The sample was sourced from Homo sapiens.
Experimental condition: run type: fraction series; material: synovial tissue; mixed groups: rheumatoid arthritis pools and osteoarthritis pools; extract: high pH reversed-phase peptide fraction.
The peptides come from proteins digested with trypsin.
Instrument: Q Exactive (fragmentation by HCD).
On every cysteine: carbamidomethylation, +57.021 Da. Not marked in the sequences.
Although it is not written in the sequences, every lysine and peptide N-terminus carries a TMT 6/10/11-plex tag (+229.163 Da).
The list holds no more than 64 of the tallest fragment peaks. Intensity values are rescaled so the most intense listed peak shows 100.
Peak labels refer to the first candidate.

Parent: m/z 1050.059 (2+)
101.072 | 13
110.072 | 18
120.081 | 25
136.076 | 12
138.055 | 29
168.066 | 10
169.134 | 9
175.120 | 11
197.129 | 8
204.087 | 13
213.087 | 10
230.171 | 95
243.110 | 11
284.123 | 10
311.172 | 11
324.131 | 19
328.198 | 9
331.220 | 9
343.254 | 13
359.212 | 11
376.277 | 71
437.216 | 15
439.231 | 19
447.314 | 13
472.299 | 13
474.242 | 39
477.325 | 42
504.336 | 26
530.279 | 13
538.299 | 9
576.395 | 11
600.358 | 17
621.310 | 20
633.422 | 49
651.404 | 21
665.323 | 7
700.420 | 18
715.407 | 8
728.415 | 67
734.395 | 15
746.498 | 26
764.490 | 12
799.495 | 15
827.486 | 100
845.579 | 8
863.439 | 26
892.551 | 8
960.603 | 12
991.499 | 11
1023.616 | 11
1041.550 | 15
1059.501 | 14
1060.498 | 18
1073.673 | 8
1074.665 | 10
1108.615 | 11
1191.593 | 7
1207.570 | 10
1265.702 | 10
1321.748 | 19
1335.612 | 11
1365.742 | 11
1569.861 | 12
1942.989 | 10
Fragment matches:
- 376.28: y1
- 447.31: y2
- 504.34: y3
- 651.40: y4
- 764.49: y5
- 892.55: y6
- 1108.62: y8
- 359.21: b1
- 474.24: b2
- 621.31: b3
- 734.40: b4
- 863.44: b5
- 991.50: b6
- 1207.57: b8
- 331.22: a1
- 1041.55: precursor-NH3²⁺
- 101.07: imm Q
- 120.08: imm F
- 230.17: intact tag
Possible identities:
* EDFLEQSEQLFGAK, probability 99%
Modified residues: only the fixed ones; Formula: C89[13C]8H149N19[15N]2O30; Theoretical neutral mass: 2098.0988 Da; Matched intensity: 36%; Protein match: Alpha-2-antiplasmin (SERPINF2, P08697); Position in protein: 176-189